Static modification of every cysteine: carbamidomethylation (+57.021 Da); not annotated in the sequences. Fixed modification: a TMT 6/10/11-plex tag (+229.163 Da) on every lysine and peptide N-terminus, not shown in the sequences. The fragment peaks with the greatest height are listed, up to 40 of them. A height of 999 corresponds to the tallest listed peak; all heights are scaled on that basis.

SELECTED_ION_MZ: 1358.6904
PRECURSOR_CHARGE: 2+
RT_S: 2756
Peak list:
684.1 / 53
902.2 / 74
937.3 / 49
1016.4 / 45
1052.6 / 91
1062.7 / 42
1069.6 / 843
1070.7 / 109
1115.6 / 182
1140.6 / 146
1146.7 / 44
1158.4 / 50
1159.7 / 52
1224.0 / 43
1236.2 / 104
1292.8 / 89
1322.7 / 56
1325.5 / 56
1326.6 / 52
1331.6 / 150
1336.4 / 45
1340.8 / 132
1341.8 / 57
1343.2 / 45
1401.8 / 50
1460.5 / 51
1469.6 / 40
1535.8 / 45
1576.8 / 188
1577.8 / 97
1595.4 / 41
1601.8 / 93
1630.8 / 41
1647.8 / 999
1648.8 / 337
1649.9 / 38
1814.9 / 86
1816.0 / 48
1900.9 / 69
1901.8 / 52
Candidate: NVSTGDVNVEM(+15.99)NAAPGVDLTQLLN
Estimated confidence: very likely, 90%
Modifications: oxidation on M11 | Formula: C111[13C]4H191N30[15N]O42S | Calculated mass: 2715.3588 Da | Error: +2.7 ppm | Share of listed intensity explained: 70% | Bonds covered: 6 of 23 | Species: Homo sapiens | Measured neutral mass: 2715.366 Da | Residues whose order the peaks leave open: N1-V7, E10-A13, P15-V17, D18-N24
Fragment ions: 1647.8 (b(14)), 1069.6 (y(10)), 1648.8 (b(14)+i), 1576.8 (b(13)), 1115.6 (b(9)), 1140.6 (y(11)), 1070.7 (y(10)+i), 1577.8 (b(13)+i), 1601.8 (y(15)), 1052.6 (y(10)-17), 1814.9 (y(17)), 1900.9 (b(17)), 1901.8 (b(17)+i), 1816.0 (y(17)+i), 1016.4 (b(8)), 1630.8 (b(14)-17)

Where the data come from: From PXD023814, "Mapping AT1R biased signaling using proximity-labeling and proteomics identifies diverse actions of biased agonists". The sample originates from Homo sapiens. The study maps proteins near the angiotensin II type 1 receptor (AT1R) after stimulation with six ligands of different bias (full agonist, partial agonist, G protein-biased and beta-arrestin-biased agonists) at 90 s, 10 min and 60 min, using APEX peroxidase proximity labeling in receptor-overexpressing cells. Biotinylated proteins were enriched and quantified by multiplexed TMT proteomics, with four independent experiments per time point. Peptides were generated by digestion with trypsin. Peptide fragmentation: CID. The fragment scans are low resolution (about ±0.5 m/z).